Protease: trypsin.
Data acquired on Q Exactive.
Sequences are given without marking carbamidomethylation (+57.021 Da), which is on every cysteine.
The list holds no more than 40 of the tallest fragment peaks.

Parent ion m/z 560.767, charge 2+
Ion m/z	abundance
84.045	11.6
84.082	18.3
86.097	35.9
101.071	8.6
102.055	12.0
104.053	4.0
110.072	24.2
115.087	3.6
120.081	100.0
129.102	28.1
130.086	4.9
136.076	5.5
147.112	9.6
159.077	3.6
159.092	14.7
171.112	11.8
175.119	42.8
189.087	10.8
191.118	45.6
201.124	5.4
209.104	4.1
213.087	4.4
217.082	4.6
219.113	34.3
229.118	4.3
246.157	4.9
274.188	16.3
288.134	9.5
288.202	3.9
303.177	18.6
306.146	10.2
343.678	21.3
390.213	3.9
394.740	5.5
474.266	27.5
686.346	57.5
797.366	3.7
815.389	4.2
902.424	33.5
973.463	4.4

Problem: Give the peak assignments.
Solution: 120.081 (immonium F); 686.346 (y6); 191.118 (a2); 175.119 (y1); 219.113 (b2); 902.424 (y8); 474.266 (y4); 343.678 (y6²⁺); 274.188 (y2); 102.055 (immonium E); 84.045 (immonium E-H2O); 189.087 (int(SE-CO)); 306.146 (b3); 288.134 (b3-H2O); 201.124 (int(EV-CO)); 217.082 (int(SE)); 213.087 (int(PD)); 973.463 (y9); 229.118 (int(EV)); 815.389 (y7); 159.077 (int(AS))

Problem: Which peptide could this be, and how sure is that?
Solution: FASEPDAEVR
Reliability: 0.99

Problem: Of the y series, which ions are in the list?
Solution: y1, y2, y4, y6, y7, y8 and y9.

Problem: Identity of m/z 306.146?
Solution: mz=306.146; ion=b3; description=the first 3 residues (FAS), charge 1+

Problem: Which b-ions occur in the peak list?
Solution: b2 and b3.

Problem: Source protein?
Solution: UvrABC system protein A (uvrA, Q1D9R5), residues 694 to 703.